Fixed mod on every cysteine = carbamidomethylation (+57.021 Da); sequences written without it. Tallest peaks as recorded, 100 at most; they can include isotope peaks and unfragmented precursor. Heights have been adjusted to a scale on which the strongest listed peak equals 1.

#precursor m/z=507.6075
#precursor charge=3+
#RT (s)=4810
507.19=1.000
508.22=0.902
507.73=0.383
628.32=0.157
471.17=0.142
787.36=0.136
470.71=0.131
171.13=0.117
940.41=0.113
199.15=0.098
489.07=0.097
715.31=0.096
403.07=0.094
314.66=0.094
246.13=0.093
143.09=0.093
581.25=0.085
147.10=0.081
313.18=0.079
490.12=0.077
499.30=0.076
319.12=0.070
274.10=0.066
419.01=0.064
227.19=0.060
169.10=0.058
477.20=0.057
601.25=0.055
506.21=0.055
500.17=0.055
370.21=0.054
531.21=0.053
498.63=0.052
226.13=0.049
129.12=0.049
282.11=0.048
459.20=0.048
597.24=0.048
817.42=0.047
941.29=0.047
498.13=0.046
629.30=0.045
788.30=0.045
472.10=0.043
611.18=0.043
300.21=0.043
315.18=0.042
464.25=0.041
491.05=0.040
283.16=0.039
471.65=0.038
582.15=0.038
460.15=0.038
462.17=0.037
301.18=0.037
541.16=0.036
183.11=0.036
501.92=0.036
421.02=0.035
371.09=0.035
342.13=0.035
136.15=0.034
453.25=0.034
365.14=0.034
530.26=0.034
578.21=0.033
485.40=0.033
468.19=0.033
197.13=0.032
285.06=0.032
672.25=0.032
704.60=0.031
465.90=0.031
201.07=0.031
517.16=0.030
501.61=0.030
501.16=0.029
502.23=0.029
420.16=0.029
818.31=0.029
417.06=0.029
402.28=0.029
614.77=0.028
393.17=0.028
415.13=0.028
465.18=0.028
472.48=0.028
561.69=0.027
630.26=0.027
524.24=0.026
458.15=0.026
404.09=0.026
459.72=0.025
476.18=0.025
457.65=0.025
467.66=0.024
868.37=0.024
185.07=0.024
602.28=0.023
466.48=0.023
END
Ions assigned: a2 (143.09), y1 (147.10), b2 (171.13), y2-NH3 (201.07), y8^2 (314.66), y5 (403.07), y5 iso1 (404.09), y6 (460.15), b5 (468.19), y11^2 (471.17), y7 (531.21), b6 (581.25), b6 iso1 (582.15), y8 (628.32), y8 iso1 (629.30), y9 (715.31), y11 (940.41), y11 iso1 (941.29)
Top candidate: AVEPALPQSPAGGAGAK
Confidence in the match: 99%
Molecular formula: C66H109N19O22 | Calculated monoisotopic mass: 1519.7995 Da | Explained intensity: 19% | Bond coverage: 9 of 16 | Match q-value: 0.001 | Protein: Ribosome biogenesis protein SLX9 homolog (Slx9, P58468) | Protein positions: 30-46 | Taxon: Mus musculus | Measured neutral mass: 1519.801 Da | Stretches of unproven order: A1-V2, E3-A5, P7-Q8, G13-A16

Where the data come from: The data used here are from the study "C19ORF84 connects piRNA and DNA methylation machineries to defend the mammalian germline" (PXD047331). The sample was taken from Mus musculus. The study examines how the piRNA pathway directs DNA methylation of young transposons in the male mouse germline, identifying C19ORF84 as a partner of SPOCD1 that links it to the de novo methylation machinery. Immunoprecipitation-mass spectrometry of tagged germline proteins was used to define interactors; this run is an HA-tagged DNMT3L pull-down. Proteins were proteolysed with trypsin. Measured on Orbitrap Fusion Lumos (HCD). Fragment m/z values are accurate only to about 0.5.